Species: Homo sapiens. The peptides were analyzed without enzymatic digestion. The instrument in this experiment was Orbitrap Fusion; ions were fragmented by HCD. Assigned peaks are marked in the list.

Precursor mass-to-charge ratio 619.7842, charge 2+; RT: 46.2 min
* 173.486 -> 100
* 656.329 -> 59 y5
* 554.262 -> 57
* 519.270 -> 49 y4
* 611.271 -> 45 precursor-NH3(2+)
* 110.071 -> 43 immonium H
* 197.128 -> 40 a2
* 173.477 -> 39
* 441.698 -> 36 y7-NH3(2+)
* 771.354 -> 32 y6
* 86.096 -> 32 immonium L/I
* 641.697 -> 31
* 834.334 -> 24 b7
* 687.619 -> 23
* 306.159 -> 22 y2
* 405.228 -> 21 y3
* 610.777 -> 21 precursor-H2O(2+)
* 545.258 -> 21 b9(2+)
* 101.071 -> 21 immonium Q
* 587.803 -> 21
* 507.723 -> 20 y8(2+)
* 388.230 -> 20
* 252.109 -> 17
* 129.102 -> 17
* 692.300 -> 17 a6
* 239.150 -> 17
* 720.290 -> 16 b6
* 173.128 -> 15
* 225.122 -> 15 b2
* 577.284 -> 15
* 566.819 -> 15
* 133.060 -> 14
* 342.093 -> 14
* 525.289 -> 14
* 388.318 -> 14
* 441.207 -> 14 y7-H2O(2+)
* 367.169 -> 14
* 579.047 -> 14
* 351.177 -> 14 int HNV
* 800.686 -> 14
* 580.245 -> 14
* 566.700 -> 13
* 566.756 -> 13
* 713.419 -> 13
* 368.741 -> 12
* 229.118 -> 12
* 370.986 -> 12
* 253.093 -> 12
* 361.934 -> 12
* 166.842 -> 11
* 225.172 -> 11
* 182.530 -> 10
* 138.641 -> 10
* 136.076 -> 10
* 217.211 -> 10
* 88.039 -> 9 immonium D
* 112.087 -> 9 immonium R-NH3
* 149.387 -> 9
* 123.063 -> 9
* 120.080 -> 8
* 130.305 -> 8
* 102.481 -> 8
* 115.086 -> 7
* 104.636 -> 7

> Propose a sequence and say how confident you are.
[-17.0265]-QLDQDHNVRM (99%)

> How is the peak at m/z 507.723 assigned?
The peak at m/z 507.723 is y8(2+): the last 8 residues (DQDHNVRM), charge 2+.

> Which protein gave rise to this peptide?
Remodeling and spacing factor 1 (RSF1, Q96T23), residues 166 to 175.

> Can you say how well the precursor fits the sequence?
Expected m/z 619.7828; deviation +2.3 ppm.